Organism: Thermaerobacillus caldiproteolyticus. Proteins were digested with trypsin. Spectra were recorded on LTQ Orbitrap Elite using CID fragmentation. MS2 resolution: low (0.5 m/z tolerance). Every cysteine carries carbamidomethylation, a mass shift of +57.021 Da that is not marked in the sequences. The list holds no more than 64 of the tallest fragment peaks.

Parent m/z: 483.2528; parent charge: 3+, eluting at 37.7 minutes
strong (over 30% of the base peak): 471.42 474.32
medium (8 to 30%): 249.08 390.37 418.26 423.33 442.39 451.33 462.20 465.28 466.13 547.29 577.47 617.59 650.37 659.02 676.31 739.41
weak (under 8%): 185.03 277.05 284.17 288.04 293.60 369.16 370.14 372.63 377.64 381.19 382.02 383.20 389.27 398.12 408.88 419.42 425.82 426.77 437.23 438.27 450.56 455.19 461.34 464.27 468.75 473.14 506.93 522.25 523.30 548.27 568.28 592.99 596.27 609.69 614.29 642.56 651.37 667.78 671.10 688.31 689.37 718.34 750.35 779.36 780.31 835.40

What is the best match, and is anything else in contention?
1. IYHSIGTEETAVK - 99%

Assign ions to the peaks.
474.32 y9²⁺
577.47 y11-H2O²⁺
547.29 y5
442.39 b8-H2O²⁺
465.28 y9-H2O²⁺
676.31 y6
451.33 b8²⁺
418.26 y4
659.02 y12-H2O²⁺
249.08 a2
548.27 y5 13C
389.27 y7²⁺
419.42 y4 13C
614.29 b5
277.05 b2